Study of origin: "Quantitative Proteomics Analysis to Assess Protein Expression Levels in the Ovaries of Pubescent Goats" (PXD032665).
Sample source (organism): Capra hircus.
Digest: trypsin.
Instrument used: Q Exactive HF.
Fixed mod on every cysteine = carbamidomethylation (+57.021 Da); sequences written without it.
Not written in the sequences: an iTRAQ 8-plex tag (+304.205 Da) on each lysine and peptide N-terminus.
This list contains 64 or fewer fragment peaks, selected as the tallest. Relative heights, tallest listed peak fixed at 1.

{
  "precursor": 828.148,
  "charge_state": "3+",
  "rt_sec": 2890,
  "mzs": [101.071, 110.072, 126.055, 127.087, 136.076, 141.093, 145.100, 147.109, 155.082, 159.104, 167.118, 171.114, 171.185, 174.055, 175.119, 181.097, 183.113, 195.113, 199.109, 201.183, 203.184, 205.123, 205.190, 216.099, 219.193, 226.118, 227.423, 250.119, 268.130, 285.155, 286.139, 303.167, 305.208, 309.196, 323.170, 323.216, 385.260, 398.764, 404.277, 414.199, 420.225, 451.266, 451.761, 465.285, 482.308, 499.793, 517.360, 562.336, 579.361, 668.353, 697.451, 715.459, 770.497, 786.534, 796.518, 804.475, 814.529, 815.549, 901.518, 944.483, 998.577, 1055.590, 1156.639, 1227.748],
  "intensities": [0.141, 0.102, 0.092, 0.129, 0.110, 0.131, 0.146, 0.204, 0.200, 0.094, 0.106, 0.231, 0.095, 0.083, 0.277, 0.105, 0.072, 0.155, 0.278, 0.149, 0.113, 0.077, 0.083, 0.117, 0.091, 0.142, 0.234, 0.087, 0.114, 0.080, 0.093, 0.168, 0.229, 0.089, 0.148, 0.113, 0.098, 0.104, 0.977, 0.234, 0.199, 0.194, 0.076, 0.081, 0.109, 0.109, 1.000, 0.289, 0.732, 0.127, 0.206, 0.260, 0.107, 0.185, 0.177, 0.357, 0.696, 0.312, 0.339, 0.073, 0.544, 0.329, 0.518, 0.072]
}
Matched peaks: 175.119: y1 | 385.260: y3 | 482.308: y4 | 579.361: y5 | 804.475: y7 | 901.518: y8 | 451.266: y8 2+ | 998.577: y9 | 499.793: y9 2+ | 1055.590: y10 | 1156.639: y11 | 404.277: b1 | 517.360: b2 | 715.459: b4 | 814.529: b5 | 1227.748: b9 | 465.285: y4-NH3 | 562.336: y5-NH3 | 697.451: b4-H2O | 796.518: b5-H2O | 786.534: a5 | 127.087: int GP-CO | 155.082: int GP | 167.118: int PP-CO | 171.114: int PT-CO | 181.097: int PT-H2O | 195.113: int PP | 199.109: int PT | 216.099: int SQ | 226.118: int PQ | 268.130: int PTS-H2O | 286.139: int PTS | 323.170: int PPQ | 414.199: int PTSQ | 420.225: int PPPQ | 101.071: Q immonium
ID: VLPTVPTSQVTGPPPQPPPIR
Est. probability: 0.99
PTMs: only the fixed ones
Molecular formula: C107[13C]7H188N29[15N]O31
Explained intensity: 74%
Bond coverage: 14 of 20
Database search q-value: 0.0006
Protein: AT-rich interaction domain 1B (ARID1B, A0A452FCG9)
Protein positions: 873-893
Precursor neutral mass: 2481.422 Da
Order not shown by the fragments: P3-T4, P6-Q9, P15-Q16, P19-I20